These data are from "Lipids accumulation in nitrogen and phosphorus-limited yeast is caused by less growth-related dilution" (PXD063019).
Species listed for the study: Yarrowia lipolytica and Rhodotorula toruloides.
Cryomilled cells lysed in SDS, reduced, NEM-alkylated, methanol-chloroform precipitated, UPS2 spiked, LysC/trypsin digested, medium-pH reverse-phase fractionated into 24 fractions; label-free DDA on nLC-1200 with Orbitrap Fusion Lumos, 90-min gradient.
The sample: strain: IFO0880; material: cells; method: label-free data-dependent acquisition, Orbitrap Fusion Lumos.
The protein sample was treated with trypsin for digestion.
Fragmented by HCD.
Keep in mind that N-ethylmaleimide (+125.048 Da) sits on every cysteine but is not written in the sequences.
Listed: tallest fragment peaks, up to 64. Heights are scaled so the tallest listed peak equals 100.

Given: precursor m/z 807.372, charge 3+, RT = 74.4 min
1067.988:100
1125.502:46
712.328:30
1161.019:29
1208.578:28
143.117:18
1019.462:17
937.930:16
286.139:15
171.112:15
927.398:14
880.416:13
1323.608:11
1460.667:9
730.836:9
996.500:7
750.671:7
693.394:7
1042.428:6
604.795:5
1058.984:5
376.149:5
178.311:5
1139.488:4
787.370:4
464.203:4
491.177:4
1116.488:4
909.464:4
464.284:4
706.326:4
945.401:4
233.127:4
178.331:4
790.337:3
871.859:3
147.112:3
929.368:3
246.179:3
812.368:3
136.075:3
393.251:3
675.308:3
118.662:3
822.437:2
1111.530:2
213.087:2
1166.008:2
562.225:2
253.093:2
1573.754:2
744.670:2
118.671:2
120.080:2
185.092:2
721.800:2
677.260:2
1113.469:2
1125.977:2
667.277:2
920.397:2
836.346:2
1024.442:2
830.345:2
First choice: VADPYDWLHDPDSSETQAFVK, 99%
Formula: C109H154N26O37; Matched intensity: 84%; Precursor neutral mass: 2419.094 Da; Order not fixed by the main ion series: T16-Q17
Peaks accounted for: 1067.988 y18 2+, 1125.502 y19 2+, 712.328 y18 3+, 1161.019 y20 2+, 1208.578 y11, 143.117 a2, 1019.462 y17 2+, 937.930 y16 2+, 286.139 b3, 171.112 b2, 880.416 y15 2+, 1323.608 y12, 1460.667 y13, 730.836 y13 2+, 996.500 y9, 750.671 y19 3+, 693.394 y6, 604.795 y11 2+, 1058.984 y18-H2O 2+, 376.149 int DPY, 787.370 y14 2+, 491.177 int DPYD, 1116.488 y19-H2O 2+, 909.464 y8, 464.284 y4, 147.112 y1, 246.179 y2, 812.368 int PYDWLH, 136.075 Imm-Y, 393.251 y3, 675.308 int PYDWL, 822.437 y7, 1111.530 y10, 213.087 int DP, 562.225 int PYDW, 253.093 int HD, 1573.754 y14, 120.080 Imm-F, 185.092 int DP-CO